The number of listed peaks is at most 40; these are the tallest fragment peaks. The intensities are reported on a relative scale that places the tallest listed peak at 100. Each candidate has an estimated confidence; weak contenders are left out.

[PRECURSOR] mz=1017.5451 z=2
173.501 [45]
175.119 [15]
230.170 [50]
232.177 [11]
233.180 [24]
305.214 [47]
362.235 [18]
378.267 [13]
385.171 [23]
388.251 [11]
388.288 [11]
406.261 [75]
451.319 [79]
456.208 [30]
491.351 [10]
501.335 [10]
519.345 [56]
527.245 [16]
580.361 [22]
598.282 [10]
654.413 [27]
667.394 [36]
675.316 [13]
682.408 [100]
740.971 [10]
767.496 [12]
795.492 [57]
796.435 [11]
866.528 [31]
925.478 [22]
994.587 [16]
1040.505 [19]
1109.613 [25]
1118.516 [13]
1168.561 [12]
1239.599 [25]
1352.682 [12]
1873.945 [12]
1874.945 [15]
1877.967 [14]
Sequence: [TMTpro]-TLYLAQDEESEK[TMTpro] (prob. 99%)
Modified residues: a TMTpro tag on the N-terminus and a TMTpro tag on K12 | Cleavages seen: 11 of 11 | Protein: Endothelin converting enzyme-like 1 (Ecel1, A0A8I6AM70) | Position in protein: 274-285 | Residues whose order the peaks leave open: none
Fragment ions:
* 305.214 = intact tag
* 378.267 = a1
* 406.261 = b1
* 451.319 = y1
* 491.351 = a2
* 501.335 = b2-H2O
* 519.345 = b2
* 580.361 = y2
* 654.413 = a3
* 667.394 = y3
* 682.408 = b3
* 767.496 = a4
* 795.492 = b4
* 796.435 = y4
* 866.528 = b5
* 925.478 = y5
* 994.587 = b6
* 1040.505 = y6
* 1109.613 = b7
* 1168.561 = y7
* 1239.599 = y8
* 1352.682 = y9

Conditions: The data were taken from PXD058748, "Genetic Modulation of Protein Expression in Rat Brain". The biological material was derived from Rattus norvegicus. Sample details: material: whole brain. The protease used was trypsin. Fragmentation: HCD; instrument: Orbitrap Fusion.